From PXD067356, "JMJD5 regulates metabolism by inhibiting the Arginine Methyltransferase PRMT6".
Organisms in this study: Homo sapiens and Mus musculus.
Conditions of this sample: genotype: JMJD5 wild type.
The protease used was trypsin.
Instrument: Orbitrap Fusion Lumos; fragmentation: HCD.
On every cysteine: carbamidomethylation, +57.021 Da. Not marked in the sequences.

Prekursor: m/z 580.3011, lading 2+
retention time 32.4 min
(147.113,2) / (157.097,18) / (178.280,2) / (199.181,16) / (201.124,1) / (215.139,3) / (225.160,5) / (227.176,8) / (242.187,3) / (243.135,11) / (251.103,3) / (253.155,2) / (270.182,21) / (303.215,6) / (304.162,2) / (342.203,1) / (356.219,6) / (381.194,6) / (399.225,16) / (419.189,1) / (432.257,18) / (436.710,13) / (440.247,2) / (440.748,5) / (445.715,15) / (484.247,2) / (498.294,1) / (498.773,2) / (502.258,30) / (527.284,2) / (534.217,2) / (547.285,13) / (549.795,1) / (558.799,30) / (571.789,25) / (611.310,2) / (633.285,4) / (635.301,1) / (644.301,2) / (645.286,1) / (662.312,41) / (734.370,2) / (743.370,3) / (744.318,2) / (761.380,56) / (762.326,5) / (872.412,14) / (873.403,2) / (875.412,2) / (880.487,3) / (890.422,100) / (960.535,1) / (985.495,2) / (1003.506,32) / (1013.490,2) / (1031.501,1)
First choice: (+43.01)-LIEVDDERK (moderate, 80%)
Precursor neutral mass: 1158.588 Da
Matched peaks:
y1: 147.113
b1: 157.097
int(IE-28): 215.139
a2: 242.187
int(IE): 243.135
b2: 270.182
y2: 303.215
int(IEV): 342.203
y6^2: 381.194
b3: 399.225
y3: 432.257
y7-18^2: 436.710
y7^2: 445.715
b4: 498.294
y8^2: 502.258
y4: 547.285
precursor-17^2: 571.789
y5-18: 644.301
y5-17: 645.286
y5: 662.312
y6-18: 743.370
y6: 761.380
y7-18: 872.412
y7-17: 873.403
y7: 890.422
y8-18: 985.495
y8: 1003.506
b8: 1013.490